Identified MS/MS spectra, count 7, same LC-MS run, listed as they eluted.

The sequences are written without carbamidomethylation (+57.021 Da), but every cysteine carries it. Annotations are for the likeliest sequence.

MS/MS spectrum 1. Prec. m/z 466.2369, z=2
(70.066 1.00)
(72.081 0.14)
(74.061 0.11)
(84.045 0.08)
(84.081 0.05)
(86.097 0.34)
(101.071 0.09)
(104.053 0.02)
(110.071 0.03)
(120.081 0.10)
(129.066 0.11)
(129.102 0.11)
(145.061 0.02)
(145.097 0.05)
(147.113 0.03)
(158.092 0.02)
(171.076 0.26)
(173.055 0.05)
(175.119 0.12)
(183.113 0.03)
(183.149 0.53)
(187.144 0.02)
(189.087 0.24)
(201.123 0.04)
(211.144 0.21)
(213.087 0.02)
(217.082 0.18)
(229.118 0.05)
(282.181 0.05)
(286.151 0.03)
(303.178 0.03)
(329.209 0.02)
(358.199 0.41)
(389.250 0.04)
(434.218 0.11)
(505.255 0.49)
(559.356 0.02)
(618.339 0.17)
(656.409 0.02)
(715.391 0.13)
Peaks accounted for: 175.119 y1 +R, 303.178 y2 +Q, 434.218 y3 +M, 505.255 y4 +A, 618.339 y5 +L, 715.391 y6 +P, 358.199 y6++, 217.082 b2 +TD, 158.092 y1-NH3, 286.151 y2-NH3, 74.061 a1, 189.087 a2, 183.149 internal PL-CO, 211.144 internal PL, 213.087 internal DP, 282.181 internal PLA, 70.066 immonium P, 84.045 immonium Q-NH3, 86.097 immonium L/I, 101.071 immonium Q, 104.053 immonium M
ID: TDPLAMQR
Est. probability: 99%
Competing matches: none
Mods: none | Molecular formula: C38H66N12O13S | Monoisotopic mass: 930.4593 Da | Precursor error: -0.1 ppm

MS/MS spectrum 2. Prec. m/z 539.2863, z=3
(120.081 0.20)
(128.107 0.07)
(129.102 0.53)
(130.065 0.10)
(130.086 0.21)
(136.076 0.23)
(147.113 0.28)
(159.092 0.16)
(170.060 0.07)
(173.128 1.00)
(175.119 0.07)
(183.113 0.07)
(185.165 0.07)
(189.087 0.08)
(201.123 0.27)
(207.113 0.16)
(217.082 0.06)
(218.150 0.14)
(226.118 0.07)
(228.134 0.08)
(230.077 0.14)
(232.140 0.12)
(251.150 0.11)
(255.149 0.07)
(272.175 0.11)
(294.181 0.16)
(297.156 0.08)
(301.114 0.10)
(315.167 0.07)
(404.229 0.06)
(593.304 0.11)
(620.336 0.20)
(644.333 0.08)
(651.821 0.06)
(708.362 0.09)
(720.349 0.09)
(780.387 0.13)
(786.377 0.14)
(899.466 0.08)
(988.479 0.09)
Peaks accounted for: 147.113 y1 +K, 218.150 y2 +A, 404.229 y3 +W, 988.479 y7, 651.821 y10++ +NSI, 708.362 y11++ +I, 201.123 b2 +TV, 129.102 y1-H2O, 130.086 y1-NH3, 183.113 b2-H2O, 173.128 a2, 228.134 internal IN, 251.150 internal IH, 297.156 internal INS-H2O, 315.167 internal INS, 120.081 immonium F, 136.076 immonium Y, 159.092 immonium W
ID: TVINSIHFHYWAK
Est. probability: 99%
Competing matches: none
Mods: none | Molecular formula: C78H110N20O18 | Monoisotopic mass: 1614.8307 Da | Precursor error: +3.9 ppm

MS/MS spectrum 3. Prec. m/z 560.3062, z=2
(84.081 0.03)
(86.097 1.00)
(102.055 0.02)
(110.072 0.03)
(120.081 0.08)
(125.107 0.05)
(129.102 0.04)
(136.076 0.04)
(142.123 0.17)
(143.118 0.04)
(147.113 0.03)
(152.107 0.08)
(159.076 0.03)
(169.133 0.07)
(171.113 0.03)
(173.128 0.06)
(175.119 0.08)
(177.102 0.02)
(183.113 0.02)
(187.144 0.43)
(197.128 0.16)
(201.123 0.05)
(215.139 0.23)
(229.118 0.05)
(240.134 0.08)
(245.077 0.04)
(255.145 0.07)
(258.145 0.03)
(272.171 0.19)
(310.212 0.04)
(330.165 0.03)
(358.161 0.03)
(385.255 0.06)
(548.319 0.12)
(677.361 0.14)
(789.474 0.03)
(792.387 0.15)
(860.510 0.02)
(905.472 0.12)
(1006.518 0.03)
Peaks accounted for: 175.119 y1 +R, 272.171 y2 +P, 385.255 y3 +I, 548.319 y4 +Y, 677.361 y5 +E, 792.387 y6 +D, 905.472 y7 +L, 1006.518 y8 +T, 215.139 b2 +LT, 255.145 y2-NH3, 197.128 b2-H2O, 310.212 b3-H2O, 187.144 a2, 201.123 internal LD-CO, 229.118 internal LD, 245.077 internal DE, 330.165 internal TLD, 358.161 internal LDE, 86.097 immonium L/I, 102.055 immonium E, 136.076 immonium Y
ID: LTLDEYIPR
Est. probability: 99%
Competing matches: none
Mods: none | Molecular formula: C51H82N12O16 | Monoisotopic mass: 1118.5972 Da | Precursor error: +0.6 ppm

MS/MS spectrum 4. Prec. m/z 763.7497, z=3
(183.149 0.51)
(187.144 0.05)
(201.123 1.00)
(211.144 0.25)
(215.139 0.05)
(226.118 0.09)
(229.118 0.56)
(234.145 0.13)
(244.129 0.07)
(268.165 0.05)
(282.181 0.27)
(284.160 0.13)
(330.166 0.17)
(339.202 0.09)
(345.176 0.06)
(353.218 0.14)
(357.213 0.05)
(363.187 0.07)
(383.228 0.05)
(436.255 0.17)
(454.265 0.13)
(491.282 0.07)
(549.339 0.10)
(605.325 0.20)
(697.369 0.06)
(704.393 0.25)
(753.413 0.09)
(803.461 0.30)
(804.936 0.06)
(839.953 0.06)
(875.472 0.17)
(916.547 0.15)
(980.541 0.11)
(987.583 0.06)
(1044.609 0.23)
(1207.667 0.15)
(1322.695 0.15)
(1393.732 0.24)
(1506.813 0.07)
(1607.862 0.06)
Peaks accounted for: 234.145 y2 +SK, 363.187 y3 +E, 491.282 y4 +K, 605.325 y5 +N, 704.393 y6 +V, 803.461 y7 +V, 916.547 y8 +I, 987.583 y9 +A, 1044.609 y10 +G, 1207.667 y11 +Y, 1322.695 y12 +D, 1393.732 y13 +A, 697.369 y13++, 1506.813 y14 +I, 1607.862 y15 +T, 839.953 y16++ +A, 875.472 y17++ +A, 980.541 y19++ +PI, 229.118 b2 +DL, 330.166 b3 +T, 345.176 y3-H2O, 201.123 a2, 183.149 internal PI-CO, 187.144 internal LT-CO, 211.144 internal PI, 215.139 internal LT, 226.118 internal AAT-H2O, 244.129 internal AAT, 282.181 internal PIA, 353.218 internal PIAA, 357.213 internal IAAT, 383.228 internal TPIA, 454.265 internal PIAAT
ID: DLTPIAATIADYGAIVVNKESK
Est. probability: 99%
Competing matches: none
Mods: none | Molecular formula: C102H169N25O34 | Monoisotopic mass: 2288.2264 Da | Precursor error: +0.4 ppm

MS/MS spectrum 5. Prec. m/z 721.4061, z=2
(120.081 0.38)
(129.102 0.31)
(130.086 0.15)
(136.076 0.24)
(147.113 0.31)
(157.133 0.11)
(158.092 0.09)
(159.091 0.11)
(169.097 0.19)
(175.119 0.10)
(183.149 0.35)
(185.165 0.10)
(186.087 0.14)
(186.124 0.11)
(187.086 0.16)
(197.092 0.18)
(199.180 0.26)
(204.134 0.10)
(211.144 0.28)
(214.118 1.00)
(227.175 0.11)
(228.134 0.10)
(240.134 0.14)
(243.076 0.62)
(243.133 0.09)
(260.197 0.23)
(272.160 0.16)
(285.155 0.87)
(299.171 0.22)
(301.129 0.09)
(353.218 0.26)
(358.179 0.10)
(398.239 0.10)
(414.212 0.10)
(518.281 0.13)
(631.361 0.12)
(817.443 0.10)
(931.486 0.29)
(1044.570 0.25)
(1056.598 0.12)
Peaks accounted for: 147.113 y1 +K, 260.197 y2 +L, 518.281 y4 +EE, 631.361 y5 +L, 817.443 y6 +W, 931.486 y7 +N, 1044.570 y8 +L, 214.118 b2 +VN, 285.155 b3 +A, 398.239 b4 +L, 129.102 y1-H2O, 130.086 y1-NH3, 197.092 b2-NH3, 186.124 a2, 158.092 internal NA-CO, 186.087 internal NA, 199.180 internal LL-CO, 227.175 internal LL, 228.134 internal LN, 243.133 internal LE, 299.171 internal NAL, 301.129 internal NW, 414.212 internal LNW, 159.091 immonium W
ID: VNALLNWLEELK
Est. probability: 99%
Competing matches: none
Mods: none | Molecular formula: C67H108N16O19 | Monoisotopic mass: 1440.7977 Da | Precursor error: -0.0 ppm

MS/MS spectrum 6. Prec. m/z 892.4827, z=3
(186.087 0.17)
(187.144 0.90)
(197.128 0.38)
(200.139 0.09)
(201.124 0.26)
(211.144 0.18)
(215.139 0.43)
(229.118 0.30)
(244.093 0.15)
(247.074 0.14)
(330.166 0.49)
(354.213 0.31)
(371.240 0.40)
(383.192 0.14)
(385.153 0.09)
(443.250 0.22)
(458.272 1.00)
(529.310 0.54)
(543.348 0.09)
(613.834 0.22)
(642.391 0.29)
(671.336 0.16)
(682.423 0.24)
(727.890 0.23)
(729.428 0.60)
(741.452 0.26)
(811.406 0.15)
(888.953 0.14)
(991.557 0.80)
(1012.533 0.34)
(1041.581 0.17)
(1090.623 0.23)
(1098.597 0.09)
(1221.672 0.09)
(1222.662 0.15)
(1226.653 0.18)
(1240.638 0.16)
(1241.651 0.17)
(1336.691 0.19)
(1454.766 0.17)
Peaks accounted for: 371.240 y3 +PVR, 458.272 y4 +S, 529.310 y5 +A, 642.391 y6 +L, 729.428 y7 +S, 991.557 y9 +VY, 1090.623 y10 +V, 1221.672 y11 +M, 1336.691 y12 +D, 215.139 b2 +TI, 330.166 b3 +D, 443.250 b4 +L, 1041.581 b9, 1098.597 b10 +G, 1226.653 b11 +Q, 613.834 b11++, 1454.766 b13 +ID, 727.890 b13++, 354.213 y3-NH3, 197.128 b2-H2O, 187.144 a2, 186.087 internal GQ, 201.124 internal SL, 229.118 internal ID, 247.074 internal DM
ID: TIDLIKEDLGQIDMVVYSLASPVR
Est. probability: 99%
Competing matches: none
Mods: none | Molecular formula: C119H199N29O38S | Monoisotopic mass: 2674.4252 Da | Precursor error: +0.4 ppm

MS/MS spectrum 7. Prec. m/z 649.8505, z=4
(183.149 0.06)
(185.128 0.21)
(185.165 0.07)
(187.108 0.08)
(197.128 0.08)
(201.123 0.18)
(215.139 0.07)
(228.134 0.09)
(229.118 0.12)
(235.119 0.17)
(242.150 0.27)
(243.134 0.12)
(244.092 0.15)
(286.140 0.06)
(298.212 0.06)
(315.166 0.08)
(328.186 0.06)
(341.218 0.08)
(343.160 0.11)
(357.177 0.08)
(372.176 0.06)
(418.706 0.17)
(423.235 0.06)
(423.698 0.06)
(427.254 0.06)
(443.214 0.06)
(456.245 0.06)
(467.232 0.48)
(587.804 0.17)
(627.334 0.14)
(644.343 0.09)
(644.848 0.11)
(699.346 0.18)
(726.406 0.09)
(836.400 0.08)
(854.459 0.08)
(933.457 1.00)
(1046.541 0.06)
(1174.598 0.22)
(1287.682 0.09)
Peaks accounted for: 423.235 y3 +FTR, 699.346 y5 +FE, 836.400 y6 +H, 418.706 y6++, 933.457 y7 +P, 467.232 y7++, 1046.541 y8 +I, 1174.598 y10 +GA, 587.804 y10++, 1287.682 y11 +I, 644.343 y11++, 185.128 b2 +AL, 298.212 b3 +L, 427.254 b4 +E, 627.334 b6 +EA, 726.406 b7 +V, 854.459 b8 +Q, 215.139 internal LE-CO, 228.134 internal VQ, 235.119 internal PH, 242.150 internal QL, 243.134 internal LE, 244.092 internal GAD, 286.140 internal ADV, 328.186 internal DVI, 341.218 internal VQL, 343.160 internal GADV, 357.177 internal LGAD, 372.176 internal LEE, 443.214 internal LEEA, 644.848 y11++ isotope
ID: ALLEEAVQLGADVIGAIPHFEFTR
Est. probability: 99%
Competing matches: none
Mods: none | Molecular formula: C119H186N30O35 | Monoisotopic mass: 2595.3697 Da | Precursor error: +1.2 ppm

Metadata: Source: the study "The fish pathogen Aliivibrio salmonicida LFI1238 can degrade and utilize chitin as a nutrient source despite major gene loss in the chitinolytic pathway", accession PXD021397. Sample species: Aliivibrio salmonicida LFI1238. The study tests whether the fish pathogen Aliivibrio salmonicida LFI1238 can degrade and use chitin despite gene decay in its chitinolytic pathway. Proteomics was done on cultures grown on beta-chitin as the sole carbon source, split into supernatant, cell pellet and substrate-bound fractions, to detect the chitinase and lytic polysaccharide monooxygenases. The sample: strain: LFI1238; medium: minimal medium with 1% beta-chitin as sole carbon source; time: mid-exponential phase. The peptides come from proteins digested with trypsin. Fragment spectra were generated by HCD and measured on Q Exactive.